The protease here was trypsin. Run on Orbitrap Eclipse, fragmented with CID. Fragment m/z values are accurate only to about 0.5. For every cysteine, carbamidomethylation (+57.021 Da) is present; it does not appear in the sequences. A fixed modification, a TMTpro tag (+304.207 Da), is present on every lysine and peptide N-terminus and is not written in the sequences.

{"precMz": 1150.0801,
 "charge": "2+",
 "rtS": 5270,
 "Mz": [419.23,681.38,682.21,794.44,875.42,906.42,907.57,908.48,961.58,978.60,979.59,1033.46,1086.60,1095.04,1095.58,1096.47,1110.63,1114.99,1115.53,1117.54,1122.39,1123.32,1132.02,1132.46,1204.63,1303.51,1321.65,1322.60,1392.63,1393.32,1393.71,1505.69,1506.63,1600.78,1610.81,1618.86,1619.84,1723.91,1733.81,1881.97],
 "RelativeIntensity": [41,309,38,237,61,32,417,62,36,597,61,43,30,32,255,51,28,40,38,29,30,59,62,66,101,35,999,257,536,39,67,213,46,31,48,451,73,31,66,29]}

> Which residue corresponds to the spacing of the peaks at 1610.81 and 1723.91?
Spacing 113.10 -> leucine or isoleucine (L/I), residue mass 113.08.

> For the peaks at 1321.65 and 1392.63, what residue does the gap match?
Between the peaks lies a gap of 70.98, matching alanine (A), for which the residue mass is 71.04.

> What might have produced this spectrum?
NFDLLAPEGYGELASGGER (confidence 0.99)

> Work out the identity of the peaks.
b1 = 419.23 | b3 = 681.38 | b3 iso1 = 682.21 | b4 = 794.44 | y9 = 875.42 | b5 = 907.57 | b5 iso1 = 908.48 | b6-NH3 = 961.58 | b6 = 978.60 | b6 iso1 = 979.59 | y11 = 1095.58 | y11 iso1 = 1096.47 | b8 = 1204.63 | y13-H2O = 1303.51 | y13 = 1321.65 | y13 iso1 = 1322.60 | y14 = 1392.63 | y15 = 1505.69 | y15 iso1 = 1506.63 | y16-H2O = 1600.78 | b12 = 1610.81 | y16 = 1618.86 | y16 iso1 = 1619.84 | b13 = 1723.91 | y17 = 1733.81 | b15 = 1881.97